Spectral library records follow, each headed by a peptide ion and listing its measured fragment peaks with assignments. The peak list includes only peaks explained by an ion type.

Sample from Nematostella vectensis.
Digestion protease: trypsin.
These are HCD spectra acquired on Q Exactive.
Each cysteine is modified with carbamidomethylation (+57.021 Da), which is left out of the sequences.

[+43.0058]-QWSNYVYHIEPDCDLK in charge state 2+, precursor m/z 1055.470
- 147.113 20% = y1+
- 159.092 6% = imm(W)
- 172.072 47% = b1+
- 260.197 51% = y2+
- 358.149 23% = b2+
- 388.158 6% = int(WSN)
- 445.180 8% = b3+
- 488.142 28% = int(PDCD)
- 535.252 31% = y4+
- 542.204 7% = b4-NH3+
- 543.258 6% = int(YHIE)
- 705.259 13% = b5-NH3+
- 722.289 42% = b5+
- 729.318 5% = y6-H2O+
- 747.333 100% = y6+
- 776.357 5% = y12++
- 821.347 7% = b6+
- 858.370 21% = y7-H2O+
- 876.374 41% = y7+
- 961.416 6% = y15-NH3++
- 969.934 15% = y15++
- 970.433 24% = y15++ iso1
- 989.456 23% = y8+
- 1046.956 18% = parent-NH3++
- 1047.464 33% = parent-NH3++ iso1
- 1121.484 13% = b8+
- 1126.517 38% = y9+
- 1234.576 6% = b9+
- 1289.583 52% = y10+
- 1363.604 15% = b10+
- 1388.654 22% = y11+
- 1551.699 7% = y12+
- 1850.721 7% = b14+
Confidence: very likely, 90%

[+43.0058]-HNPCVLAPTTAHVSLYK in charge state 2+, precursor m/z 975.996
- 147.113 11% = y1+
- 153.077 36% = a1+
- 181.072 84% = b1+
- 278.088 51% = b2-NH3+
- 295.115 100% = b2+
- 310.176 11% = y2+
- 357.158 21% = int(PCV)
- 470.242 13% = int(PCVL)
- 510.291 23% = y4+
- 535.172 30% = b4-NH3+
- 541.279 13% = int(PCVLA)
- 607.320 15% = int(PTTAHV)
- 609.359 11% = y5+
- 634.238 23% = b5-NH3+
- 721.347 17% = b13++
- 746.419 16% = y6+
- 747.331 15% = b6-NH3+
- 828.944 12% = y15++
- 1116.605 94% = y10+
- 1187.638 44% = y11+
- 1300.732 44% = y12+
- 1399.789 13% = y13+
- 1656.880 67% = y15+
Confidence: very likely, 90%

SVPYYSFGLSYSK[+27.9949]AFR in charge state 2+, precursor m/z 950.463
- 136.076 24% = imm(Y)
- 159.113 24% = a2+
- 175.119 13% = y1+
- 187.107 6% = b2+
- 197.128 5% = int(VP)
- 233.128 100% = int(PY-CO)
- 251.102 6% = int(YS)
- 261.123 98% = int(PY)
- 266.150 6% = b3-H2O+
- 284.160 5% = b3+
- 322.186 7% = y2+
- 393.223 8% = y3+
- 424.187 35% = int(PYY)
- 429.211 8% = b4-H2O+
- 511.219 21% = int(PYYS)
- 549.312 8% = y4+
- 592.279 6% = b5-H2O+
- 636.345 20% = y5+
- 658.285 5% = int(PYYSF)
- 715.310 6% = int(PYYSFG)
- 799.409 25% = y6+
- 848.905 4% = y14-NH3++
- 857.417 30% = y14++
- 886.439 75% = y7+
- 999.524 23% = y8+
- 1056.547 94% = y9+
- 1203.615 52% = y10+
- 1290.647 92% = y11+
- 1453.710 66% = y12+
- 1616.779 14% = y13+
- 1713.827 17% = y14+
Confidence: very likely, 90%